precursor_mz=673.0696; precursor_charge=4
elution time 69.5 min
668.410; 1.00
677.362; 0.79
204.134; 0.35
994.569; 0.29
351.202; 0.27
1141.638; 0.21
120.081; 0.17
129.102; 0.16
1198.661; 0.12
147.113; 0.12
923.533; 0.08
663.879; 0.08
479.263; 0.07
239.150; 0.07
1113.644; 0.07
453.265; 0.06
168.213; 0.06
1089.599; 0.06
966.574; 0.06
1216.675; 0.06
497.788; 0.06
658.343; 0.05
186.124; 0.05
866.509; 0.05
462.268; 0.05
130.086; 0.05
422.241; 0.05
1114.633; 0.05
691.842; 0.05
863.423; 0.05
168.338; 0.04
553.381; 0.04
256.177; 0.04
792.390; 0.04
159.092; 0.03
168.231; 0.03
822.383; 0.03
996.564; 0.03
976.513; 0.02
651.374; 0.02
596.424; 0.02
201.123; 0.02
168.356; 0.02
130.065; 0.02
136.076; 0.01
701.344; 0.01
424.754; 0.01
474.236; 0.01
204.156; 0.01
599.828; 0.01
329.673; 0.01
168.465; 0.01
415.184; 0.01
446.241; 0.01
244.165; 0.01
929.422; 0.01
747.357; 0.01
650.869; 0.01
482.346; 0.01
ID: SAWRHYQTIQEAGDWCVPSTEPK
Estimated probability: 0.60
Neutral mass: 2688.249 Da
Interpreted peaks:
668.410; 1.00 ?
677.362; 0.79 ?
204.134; 0.35 ?
994.569; 0.29 ?
351.202; 0.27 ?
1141.638; 0.21 ?
120.081; 0.17 ?
129.102; 0.16 y1-H2O
1198.661; 0.12 ?
147.113; 0.12 y1
923.533; 0.08 ?
663.879; 0.08 ?
479.263; 0.07 ?
239.150; 0.07 ?
1113.644; 0.07 ?
453.265; 0.06 ?
168.213; 0.06 ?
1089.599; 0.06 ?
966.574; 0.06 ?
1216.675; 0.06 ?
497.788; 0.06 ?
658.343; 0.05 y6
186.124; 0.05 ?
866.509; 0.05 ?
462.268; 0.05 ?
130.086; 0.05 y1-NH3
422.241; 0.05 ?
1114.633; 0.05 ?
691.842; 0.05 b11-H2O^2
863.423; 0.05 ?
168.338; 0.04 ?
553.381; 0.04 ?
256.177; 0.04 ?
792.390; 0.04 ?
159.092; 0.03 imm. W
168.231; 0.03 ?
822.383; 0.03 b14^2
996.564; 0.03 ?
976.513; 0.02 ?
651.374; 0.02 ?
596.424; 0.02 ?
201.123; 0.02 ?
168.356; 0.02 ?
130.065; 0.02 ?
136.076; 0.01 imm. Y
701.344; 0.01 ?
424.754; 0.01 ?
474.236; 0.01 ?
204.156; 0.01 ?
599.828; 0.01 ?
329.673; 0.01 y6^2
168.465; 0.01 ?
415.184; 0.01 ?
446.241; 0.01 ?
244.165; 0.01 y2
929.422; 0.01 ?
747.357; 0.01 ?
650.869; 0.01 ?
482.346; 0.01 ?
Apparently also in the isolation window: VRLLADPTGAFGK, charge 2, m/z 672.89; its peaks: y2 204.134, b2 256.177, y3 351.202, y4 422.241, y5 479.263, b4 482.346, b5 553.381, b6 668.410, y7 677.362, y8 792.390, y9 863.423, b8 866.509, b9 923.533, y10 976.513, b10 994.569, y11 1089.599, b11 1141.638, b12 1198.661

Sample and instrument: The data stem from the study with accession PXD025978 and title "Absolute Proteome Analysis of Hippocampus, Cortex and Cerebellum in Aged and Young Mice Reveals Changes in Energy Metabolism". Biological source: Mus musculus. Digestion enzyme: trypsin. The instrument was Q Exactive HF, and the fragmentation method was HCD.